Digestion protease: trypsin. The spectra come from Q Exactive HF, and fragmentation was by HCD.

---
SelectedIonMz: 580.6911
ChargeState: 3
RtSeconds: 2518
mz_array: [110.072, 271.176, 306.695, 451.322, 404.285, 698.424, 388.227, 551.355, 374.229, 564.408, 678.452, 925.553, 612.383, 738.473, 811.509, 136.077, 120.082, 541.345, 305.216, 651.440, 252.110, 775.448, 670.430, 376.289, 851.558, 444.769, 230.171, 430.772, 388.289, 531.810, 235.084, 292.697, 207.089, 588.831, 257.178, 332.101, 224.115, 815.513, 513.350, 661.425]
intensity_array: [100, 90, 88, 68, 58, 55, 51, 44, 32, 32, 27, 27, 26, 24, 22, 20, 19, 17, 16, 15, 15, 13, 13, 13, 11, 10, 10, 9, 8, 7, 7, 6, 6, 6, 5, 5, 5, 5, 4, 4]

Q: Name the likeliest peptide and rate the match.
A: (+304.21)-VFFINHNIK(+304.21) (very high)

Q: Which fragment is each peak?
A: immonium H 110.072 | immonium F 120.082 | int(NH-CO) 224.115 | int(NH) 252.110 | cleaved tag 305.216 | a1 376.289 | b1 404.285 | y1 451.322 | b6++ 531.810 | b2 551.355 | y2 564.408 | b7++ 588.831 | y3-NH3 661.425 | a3 670.430 | y3 678.452 | b3 698.424 | b4 811.509 | y4 815.513 | b5 925.553

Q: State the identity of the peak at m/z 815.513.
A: The ion y4 accounts for m/z 815.513: the last 4 residues (HNIK), charge 1+.

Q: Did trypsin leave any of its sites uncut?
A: No, none.

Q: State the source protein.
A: E3 ubiquitin-protein ligase NEDD4 (Nedd4, P46935), residues 476 to 484.